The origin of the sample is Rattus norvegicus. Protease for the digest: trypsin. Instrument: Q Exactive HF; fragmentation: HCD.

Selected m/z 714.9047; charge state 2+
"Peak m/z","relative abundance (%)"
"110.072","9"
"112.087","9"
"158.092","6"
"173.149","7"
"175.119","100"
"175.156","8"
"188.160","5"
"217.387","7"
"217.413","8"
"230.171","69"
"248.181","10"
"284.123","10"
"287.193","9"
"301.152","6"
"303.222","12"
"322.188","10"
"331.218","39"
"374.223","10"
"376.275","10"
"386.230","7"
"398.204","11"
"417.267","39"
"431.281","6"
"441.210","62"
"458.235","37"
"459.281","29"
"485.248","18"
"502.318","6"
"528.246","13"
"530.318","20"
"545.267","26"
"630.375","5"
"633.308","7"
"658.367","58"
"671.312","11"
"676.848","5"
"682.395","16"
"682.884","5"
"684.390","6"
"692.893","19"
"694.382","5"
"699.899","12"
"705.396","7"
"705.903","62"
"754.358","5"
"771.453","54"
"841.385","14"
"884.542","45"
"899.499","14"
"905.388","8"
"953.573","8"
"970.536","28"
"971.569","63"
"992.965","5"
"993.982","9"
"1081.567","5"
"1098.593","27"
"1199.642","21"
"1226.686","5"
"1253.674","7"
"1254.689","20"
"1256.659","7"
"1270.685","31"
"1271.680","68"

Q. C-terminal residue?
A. Arginine (R)

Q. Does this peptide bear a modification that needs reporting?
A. Yes, this peptide has a TMT 6/10/11-plex tag on the N-terminus.

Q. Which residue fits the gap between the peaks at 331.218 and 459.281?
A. Taking the difference yields 128.063, in agreement with glutamine (Q), residue mass 128.059.

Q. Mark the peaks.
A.
* 112.087 = immonium R-NH3
* 158.092 = y(1)-NH3
* 175.119 = y(1)
* 230.171 = cleaved tag
* 284.123 = internal PGE
* 303.222 = a(1)
* 331.218 = b(1)
* 431.281 = a(2)
* 441.210 = y(4)-NH3
* 458.235 = y(4)
* 459.281 = b(2)
* 502.318 = a(3)
* 528.246 = y(5)-NH3
* 530.318 = b(3)
* 545.267 = y(5)
* 630.375 = a(4)
* 658.367 = b(4)
* 705.903 = precursor-H2O 2+
* 771.453 = b(5)
* 884.542 = b(6)
* 899.499 = y(8)
* 953.573 = b(7)-H2O
* 970.536 = y(9)
* 971.569 = b(7)
* 1081.567 = y(10)-NH3
* 1098.593 = y(10)
* 1254.689 = b(10)

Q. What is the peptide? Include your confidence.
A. [TMT6plex]-TQAQLLSPGER, 99%

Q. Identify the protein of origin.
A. DNA damage inducible 1 homolog 2 (Ddi2, A0A8I5Y0Y2), residues 115 to 125.

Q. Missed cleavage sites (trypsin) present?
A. No.

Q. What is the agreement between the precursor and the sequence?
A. theoretical_mz=714.9040; error=+0.9 ppm.

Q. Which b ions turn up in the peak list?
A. b1, b2, b3, b4, b5, b6, b7 and b10.